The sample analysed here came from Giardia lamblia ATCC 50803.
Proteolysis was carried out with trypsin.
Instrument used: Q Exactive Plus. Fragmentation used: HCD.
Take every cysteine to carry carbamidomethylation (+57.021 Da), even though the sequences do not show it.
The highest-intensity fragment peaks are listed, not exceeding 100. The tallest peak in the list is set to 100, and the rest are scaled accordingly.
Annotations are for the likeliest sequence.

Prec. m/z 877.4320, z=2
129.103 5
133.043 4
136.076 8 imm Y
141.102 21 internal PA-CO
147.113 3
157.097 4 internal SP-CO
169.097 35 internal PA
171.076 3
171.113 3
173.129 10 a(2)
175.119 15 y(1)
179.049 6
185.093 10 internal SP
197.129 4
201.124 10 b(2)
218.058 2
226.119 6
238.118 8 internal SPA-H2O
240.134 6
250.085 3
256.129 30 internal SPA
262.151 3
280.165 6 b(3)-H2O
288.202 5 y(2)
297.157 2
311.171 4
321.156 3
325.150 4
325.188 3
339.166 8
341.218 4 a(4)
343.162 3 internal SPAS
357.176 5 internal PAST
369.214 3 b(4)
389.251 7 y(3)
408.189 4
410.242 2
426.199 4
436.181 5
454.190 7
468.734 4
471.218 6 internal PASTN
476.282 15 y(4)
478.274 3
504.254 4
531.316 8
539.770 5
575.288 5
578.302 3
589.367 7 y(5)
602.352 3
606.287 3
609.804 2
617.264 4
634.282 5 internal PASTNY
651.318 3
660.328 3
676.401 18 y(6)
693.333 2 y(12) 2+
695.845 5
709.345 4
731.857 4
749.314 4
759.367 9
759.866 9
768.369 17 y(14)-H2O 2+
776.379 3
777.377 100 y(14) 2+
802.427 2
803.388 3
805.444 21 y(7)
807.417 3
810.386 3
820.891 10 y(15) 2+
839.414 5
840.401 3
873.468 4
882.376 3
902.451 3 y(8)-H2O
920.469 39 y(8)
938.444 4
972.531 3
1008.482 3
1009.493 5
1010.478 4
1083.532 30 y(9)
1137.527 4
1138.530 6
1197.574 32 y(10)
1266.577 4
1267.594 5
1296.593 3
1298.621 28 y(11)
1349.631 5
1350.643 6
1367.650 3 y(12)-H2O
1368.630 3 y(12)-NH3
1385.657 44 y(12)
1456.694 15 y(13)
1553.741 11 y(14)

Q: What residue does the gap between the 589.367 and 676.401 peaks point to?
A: The separation is 87.034, consistent with serine (S) at residue mass 87.032.

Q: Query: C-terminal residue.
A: Arginine (R)

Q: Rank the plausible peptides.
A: ISPASTNYDESLSTLR
Match confidence: 99%
Not ruled out: -

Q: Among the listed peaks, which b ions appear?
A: b2 and b4.

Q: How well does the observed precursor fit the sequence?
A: We calculate m/z 877.4338, so the error is -2.0 ppm.